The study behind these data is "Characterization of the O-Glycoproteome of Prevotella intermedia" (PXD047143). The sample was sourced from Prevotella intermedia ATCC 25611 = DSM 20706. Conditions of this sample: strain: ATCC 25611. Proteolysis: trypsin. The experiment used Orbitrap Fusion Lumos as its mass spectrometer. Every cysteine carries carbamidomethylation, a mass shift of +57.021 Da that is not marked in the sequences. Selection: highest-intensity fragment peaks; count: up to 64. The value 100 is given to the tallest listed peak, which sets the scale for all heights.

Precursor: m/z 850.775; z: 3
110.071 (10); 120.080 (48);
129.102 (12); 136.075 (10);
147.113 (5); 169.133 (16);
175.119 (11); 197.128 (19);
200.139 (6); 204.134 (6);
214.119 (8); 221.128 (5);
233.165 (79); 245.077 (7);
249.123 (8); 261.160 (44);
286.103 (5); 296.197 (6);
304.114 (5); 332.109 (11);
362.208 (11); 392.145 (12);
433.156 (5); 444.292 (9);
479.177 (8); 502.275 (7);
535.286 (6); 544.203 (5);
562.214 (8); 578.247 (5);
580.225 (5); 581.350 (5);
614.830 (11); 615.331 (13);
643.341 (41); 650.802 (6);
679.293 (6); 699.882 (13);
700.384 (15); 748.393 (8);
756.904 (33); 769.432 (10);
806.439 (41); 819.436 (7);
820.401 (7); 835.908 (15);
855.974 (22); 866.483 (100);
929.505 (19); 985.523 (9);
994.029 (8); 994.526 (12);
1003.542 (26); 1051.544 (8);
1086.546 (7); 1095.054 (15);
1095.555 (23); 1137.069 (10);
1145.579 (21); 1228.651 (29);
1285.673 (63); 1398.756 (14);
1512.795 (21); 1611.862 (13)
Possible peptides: {"LFTSDEFVVNIGPQHPSTHGVLR": "99%"}
PTMs: none; Theoretical neutral mass: 2549.3027 Da; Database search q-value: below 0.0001; Measured neutral mass: 2549.303 Da; Residues the ladder does not order: L1-F2, P13-Q14, S17-T18, G20-L22
Annotation:
ion	m/z
imm(H)	110.071
imm(F)	120.080
y1	175.119
internal-VN	214.119
internal-FT-CO	221.128
a2	233.165
internal-DE	245.077
internal-FT	249.123
b2	261.160
internal-TSD-H2O	286.103
internal-TSD	304.114
internal-SDE	332.109
b3	362.208
internal-DEF	392.145
internal-TSDE	433.156
y4	444.292
internal-SDEF	479.177
y9++	502.275
y5	581.350
y11++	614.830
y11++ 13C	615.331
y12++	643.341
y13++	699.882
y13++ 13C	700.384
y14-NH3++	748.393
y14++	756.904
y7	769.432
y15++	806.439
y16++	855.974
y8	866.483
y17++	929.505
y9-H2O	985.523
y18++	994.029
y18++ 13C	994.526
y9	1003.542
y19++	1051.544
y20-NH3++	1086.546
y20++	1095.054
y20++ 13C	1095.555
y21-NH3++	1137.069
y21++	1145.579
y11	1228.651
y12	1285.673
y13	1398.756
y14	1512.795
y15	1611.862